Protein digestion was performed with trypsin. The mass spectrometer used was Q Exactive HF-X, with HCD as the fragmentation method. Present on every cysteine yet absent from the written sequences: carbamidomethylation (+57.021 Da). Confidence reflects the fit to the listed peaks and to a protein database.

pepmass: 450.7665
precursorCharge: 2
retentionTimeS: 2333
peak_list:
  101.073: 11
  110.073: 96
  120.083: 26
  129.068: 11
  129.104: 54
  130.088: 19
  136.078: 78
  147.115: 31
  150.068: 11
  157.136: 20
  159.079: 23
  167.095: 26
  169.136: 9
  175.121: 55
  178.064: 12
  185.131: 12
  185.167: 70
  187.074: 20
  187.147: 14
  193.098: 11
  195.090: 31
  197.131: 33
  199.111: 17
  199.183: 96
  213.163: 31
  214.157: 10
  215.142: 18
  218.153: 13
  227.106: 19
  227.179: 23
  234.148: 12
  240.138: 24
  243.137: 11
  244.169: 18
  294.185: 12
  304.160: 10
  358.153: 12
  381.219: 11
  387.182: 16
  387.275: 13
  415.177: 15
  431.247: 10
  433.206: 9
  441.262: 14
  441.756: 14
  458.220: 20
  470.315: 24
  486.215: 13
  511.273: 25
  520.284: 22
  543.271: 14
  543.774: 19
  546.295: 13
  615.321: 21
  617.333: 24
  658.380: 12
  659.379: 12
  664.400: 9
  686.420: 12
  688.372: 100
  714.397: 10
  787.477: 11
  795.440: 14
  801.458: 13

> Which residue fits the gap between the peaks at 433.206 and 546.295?
Taking the difference yields 113.089, in agreement with leucine or isoleucine (L/I), residue mass 113.084.

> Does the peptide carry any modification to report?
No modification to report.

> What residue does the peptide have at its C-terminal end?
Residue: arginine (R).

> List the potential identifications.
* VLAALEER | 0.99

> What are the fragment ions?
175.12 (y1+) | 433.21 (y3+) | 546.30 (y4+) | 617.33 (y5+) | 688.37 (y6+) | 801.46 (y7+) | 213.16 (b2+) | 185.17 (a2+)

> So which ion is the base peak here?
The signal at m/z 688.372 corresponds to y6+, namely the last 6 residues (AALEER), charge 1+.

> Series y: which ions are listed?
y1, y3, y4, y5, y6 and y7.